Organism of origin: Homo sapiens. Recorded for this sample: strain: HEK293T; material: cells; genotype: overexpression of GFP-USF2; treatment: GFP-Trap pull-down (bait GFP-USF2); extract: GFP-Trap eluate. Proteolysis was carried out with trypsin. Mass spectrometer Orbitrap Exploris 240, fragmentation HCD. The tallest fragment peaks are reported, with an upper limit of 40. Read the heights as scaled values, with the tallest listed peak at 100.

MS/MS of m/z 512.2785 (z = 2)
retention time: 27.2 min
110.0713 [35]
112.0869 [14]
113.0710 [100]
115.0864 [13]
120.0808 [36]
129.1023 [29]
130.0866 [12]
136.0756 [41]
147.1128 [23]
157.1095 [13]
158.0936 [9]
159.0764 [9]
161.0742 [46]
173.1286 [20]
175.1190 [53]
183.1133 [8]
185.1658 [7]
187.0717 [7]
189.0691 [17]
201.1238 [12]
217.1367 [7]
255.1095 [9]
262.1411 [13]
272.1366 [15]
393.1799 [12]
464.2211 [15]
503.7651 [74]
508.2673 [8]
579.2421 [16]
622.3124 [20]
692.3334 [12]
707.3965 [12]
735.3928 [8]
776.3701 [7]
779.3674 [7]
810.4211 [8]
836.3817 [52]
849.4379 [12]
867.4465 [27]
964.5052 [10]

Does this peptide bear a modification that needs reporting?
Nope.

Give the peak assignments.
175.1190 → y1 +R
810.4211 → y6
867.4465 → y7 +G
508.2673 → b4
622.3124 → b5 +N
735.3928 → b6 +L
849.4379 → b7 +N
157.1095 → y1-H2O
158.0936 → y1-NH3
272.1366 → y2-NH3
707.3965 → a6
503.7651 → precursor-NH3++
112.0869 → imm R-NH3
120.0808 → imm F

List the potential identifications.
1) RGFFNLNR (secure)

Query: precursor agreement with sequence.
The error is +1.4 ppm relative to the theoretical m/z of 512.2778.

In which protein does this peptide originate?
Unconventional myosin-XVIIIa (MYO18A, Q92614), residues 43 to 50.